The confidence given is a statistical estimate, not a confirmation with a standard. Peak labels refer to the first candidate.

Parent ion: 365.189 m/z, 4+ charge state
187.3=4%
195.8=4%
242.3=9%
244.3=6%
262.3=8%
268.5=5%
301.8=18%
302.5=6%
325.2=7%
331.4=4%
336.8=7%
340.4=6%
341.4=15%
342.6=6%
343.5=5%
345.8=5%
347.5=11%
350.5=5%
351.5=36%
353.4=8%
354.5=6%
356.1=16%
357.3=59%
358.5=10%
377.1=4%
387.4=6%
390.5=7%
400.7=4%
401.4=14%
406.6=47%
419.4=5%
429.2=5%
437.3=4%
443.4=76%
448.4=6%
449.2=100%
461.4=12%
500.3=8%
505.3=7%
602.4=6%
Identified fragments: 262.3 = y2; 390.5 = y3; 505.3 = y4; 602.4 = y5; 301.8 = y5^2; 351.5 = y6^2; 406.6 = y10^3; 449.2 = y11^3; 242.3 = b2; 357.3 = b3
Matches:
  IQDERDVPDKSR - very high
Explained intensity: 51%
Bonds covered: 8 of 11
Residues whose order the peaks leave open: E4-D6, S11-R12

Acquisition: This sample is of Magallana gigas origin. Experimental condition: material: gill mitochondria; extract: phosphoprotein-enriched mitochondrial proteins. enzyme=trypsin. Fragment masses are of low resolution, good to about 0.5 m/z.